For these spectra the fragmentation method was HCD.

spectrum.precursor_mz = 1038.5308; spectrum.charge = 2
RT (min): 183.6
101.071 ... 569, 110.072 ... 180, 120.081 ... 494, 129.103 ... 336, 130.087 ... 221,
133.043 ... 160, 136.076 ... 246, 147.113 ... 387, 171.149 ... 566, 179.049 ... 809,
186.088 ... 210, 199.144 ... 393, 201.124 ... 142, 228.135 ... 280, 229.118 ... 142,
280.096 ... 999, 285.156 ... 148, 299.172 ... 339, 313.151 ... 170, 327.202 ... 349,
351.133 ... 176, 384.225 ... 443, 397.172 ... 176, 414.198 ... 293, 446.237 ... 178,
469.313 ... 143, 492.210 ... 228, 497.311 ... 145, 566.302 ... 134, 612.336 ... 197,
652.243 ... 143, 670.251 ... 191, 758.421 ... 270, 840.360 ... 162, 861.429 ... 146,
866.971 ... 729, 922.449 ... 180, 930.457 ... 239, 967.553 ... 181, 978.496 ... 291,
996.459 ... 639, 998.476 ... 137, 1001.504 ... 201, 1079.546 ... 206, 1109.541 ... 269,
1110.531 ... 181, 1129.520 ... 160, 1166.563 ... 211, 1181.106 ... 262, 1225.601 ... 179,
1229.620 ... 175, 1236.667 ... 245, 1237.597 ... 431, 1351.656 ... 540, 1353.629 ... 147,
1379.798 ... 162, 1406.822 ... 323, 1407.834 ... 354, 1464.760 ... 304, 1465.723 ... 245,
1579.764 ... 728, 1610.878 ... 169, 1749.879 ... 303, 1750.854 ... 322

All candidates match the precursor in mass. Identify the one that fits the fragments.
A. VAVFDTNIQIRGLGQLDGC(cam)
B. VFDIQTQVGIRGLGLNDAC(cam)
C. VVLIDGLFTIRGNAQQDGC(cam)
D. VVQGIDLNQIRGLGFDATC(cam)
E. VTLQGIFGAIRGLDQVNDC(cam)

Best fit: D
For the b and y ions, the match counts are 1 for A, 1 for B, 2 for C, 17 for D and 2 for E.

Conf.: very strong, 99%
Fragment annotation: 101.071 -> immonium Q, 120.081 -> immonium F, 133.043 -> immonium C(cam), 171.149 -> a(2), 179.049 -> y(1), 186.088 -> internal-QG, 199.144 -> b(2), 201.124 -> internal-ID-CO, 228.135 -> internal-VQ, 229.118 -> internal-ID, 280.096 -> y(2), 285.156 -> internal-VQG, 299.172 -> internal-QGI, 327.202 -> b(3), 351.133 -> y(3), 384.225 -> b(4), 414.198 -> internal-QGID, 469.313 -> a(5), 497.311 -> b(5), 612.336 -> b(6), 652.243 -> y(6)-H2O, 670.251 -> y(6), 840.360 -> y(8), 930.457 -> y(17)-H2O²⁺, 996.459 -> y(9), 1109.541 -> y(10), 1237.597 -> y(11), 1351.656 -> y(12), 1406.822 -> b(13), 1407.834 -> b(13) isotope, 1579.764 -> y(14), 1749.879 -> y(16)